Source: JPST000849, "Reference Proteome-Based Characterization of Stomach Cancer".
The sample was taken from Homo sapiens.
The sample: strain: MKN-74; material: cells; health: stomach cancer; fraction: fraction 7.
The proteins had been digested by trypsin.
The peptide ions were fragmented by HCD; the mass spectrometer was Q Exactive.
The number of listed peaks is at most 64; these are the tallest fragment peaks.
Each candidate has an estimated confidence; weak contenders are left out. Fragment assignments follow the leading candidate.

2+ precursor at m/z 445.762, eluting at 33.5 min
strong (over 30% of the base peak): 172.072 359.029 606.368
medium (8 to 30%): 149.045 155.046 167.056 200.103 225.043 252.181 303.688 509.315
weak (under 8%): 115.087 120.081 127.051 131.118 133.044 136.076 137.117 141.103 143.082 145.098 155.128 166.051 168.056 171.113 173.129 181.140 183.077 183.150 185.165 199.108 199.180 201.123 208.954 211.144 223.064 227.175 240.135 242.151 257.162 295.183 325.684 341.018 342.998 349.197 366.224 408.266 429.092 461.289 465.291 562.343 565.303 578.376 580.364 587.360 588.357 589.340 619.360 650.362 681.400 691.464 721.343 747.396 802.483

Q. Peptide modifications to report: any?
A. Yes, modified as follows: a heavy SILAC label on R8.

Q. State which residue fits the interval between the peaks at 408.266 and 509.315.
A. It works out to 101.049, which fits threonine (T) (residue mass 101.048).

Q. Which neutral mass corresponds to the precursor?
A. Using (m/z − 1.00728) × 2, the mass is 889.509 Da.

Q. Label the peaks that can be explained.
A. y1 +R[Label:13C(6)] at 181.140, y2 +N at 295.183, y3 +L at 408.266, y4 +T at 509.315, y5 +P at 606.368, y5++ at 303.688, b2 +GN at 172.072, y5-H2O at 588.357, y5-NH3 at 589.340, b2-NH3 at 155.046, a3 at 257.162

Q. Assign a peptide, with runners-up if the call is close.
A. {"GNIPTLNR[Label:13C(6)]": "99%"}

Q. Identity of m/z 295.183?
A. Peak m/z 295.183 -> y2: the last 2 residues (NR), charge 1+.